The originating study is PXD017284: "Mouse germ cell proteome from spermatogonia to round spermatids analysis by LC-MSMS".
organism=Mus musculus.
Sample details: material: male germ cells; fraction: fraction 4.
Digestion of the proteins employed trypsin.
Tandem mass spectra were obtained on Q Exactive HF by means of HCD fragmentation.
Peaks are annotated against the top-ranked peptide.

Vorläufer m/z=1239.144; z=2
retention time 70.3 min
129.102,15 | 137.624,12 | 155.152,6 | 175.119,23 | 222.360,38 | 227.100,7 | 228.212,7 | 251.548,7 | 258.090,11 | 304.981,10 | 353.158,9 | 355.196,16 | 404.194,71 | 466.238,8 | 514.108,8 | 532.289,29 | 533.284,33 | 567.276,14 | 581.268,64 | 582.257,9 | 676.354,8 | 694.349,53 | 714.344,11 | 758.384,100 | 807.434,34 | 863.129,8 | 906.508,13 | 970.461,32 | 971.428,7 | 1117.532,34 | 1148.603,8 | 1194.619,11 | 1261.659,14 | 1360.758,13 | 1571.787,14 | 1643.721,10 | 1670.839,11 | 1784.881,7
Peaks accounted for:
758.38,y6
404.19,y3
581.27,b5
694.35,b6
807.43,b7
1117.53,y9
970.46,y8
532.29,y4
355.20,internal-PEK
129.10,y1-H2O
567.28,internal-PDPEK
1571.79,y13
906.51,b8
1360.76,b12
258.09,internal-PC(cam)
1670.84,y14
353.16,internal-THN
1148.60,b10
466.24,internal-THNI
227.10,internal-PE
Sequences that fit: {"IDTHNIIVNQLVFPDPEKPC(cam)K": "near certain"}
Elemental formula: C111H177N29O33S; Monoisotopic mass: 2476.2784 Da; Bonds covered: 10 of 20; Protein: ATPase GET3 (Get3, O54984); Location: 270-290; Organism: Mus musculus